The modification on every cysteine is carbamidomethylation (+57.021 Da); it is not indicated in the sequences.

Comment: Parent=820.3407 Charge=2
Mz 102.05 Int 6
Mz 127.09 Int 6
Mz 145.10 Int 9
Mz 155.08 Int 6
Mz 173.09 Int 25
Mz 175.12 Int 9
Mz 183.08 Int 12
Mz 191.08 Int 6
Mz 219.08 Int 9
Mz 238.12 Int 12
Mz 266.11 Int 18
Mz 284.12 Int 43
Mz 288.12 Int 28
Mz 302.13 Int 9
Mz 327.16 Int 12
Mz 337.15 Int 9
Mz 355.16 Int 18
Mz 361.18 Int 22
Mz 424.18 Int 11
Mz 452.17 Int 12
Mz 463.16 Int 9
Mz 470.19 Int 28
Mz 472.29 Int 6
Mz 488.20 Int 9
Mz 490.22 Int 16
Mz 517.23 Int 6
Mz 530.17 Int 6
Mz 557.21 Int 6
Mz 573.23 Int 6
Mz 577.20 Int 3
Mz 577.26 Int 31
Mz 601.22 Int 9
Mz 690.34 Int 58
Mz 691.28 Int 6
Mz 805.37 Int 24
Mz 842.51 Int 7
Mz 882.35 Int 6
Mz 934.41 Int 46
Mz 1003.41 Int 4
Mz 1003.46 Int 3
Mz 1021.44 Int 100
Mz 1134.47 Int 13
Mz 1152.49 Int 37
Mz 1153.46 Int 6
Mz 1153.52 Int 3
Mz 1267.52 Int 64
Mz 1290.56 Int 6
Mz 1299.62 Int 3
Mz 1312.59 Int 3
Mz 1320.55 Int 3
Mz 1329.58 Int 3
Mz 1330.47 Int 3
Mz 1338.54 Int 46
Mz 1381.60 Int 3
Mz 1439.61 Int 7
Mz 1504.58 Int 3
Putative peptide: EATADMSEDLSEGER, confident, 99%
Mods: none
Elemental formula: C63H102N18O31S
Error: -0.6 ppm
Matched intensity: 73%
Source protein: Sucrose-phosphate synthase (LOC101493995, A0A1S2YQR3)
Neutral mass: 1638.667 Da
Labelled peaks: 175.12: y1 +R, 361.18: y3 +GE, 490.22: y4 +E, 577.26: y5 +S, 690.34: y6 +L, 805.37: y7 +D, 934.41: y8 +E, 1021.44: y9 +S, 1152.49: y10 +M, 1267.52: y11 +D, 1338.54: y12 +A, 1439.61: y13 +T, 302.13: b3 +EAT, 488.20: b5 +AD, 1003.41: y9-H2O, 1134.47: y10-H2O, 1320.55: y12-H2O, 183.08: b2-H2O, 284.12: b3-H2O, 355.16: b4-H2O, 470.19: b5-H2O, 601.22: b6-H2O, 102.05: a1, 173.09: a2

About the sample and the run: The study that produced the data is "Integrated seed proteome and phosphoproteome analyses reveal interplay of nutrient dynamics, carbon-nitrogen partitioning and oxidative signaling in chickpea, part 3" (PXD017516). Taxon: Cicer arietinum. Recorded for this sample: material: seed; extract: TiO2 phosphopeptide enrichment. Proteolysis was carried out with trypsin. The mass spectrometer used for acquisition was TripleTOF 6600.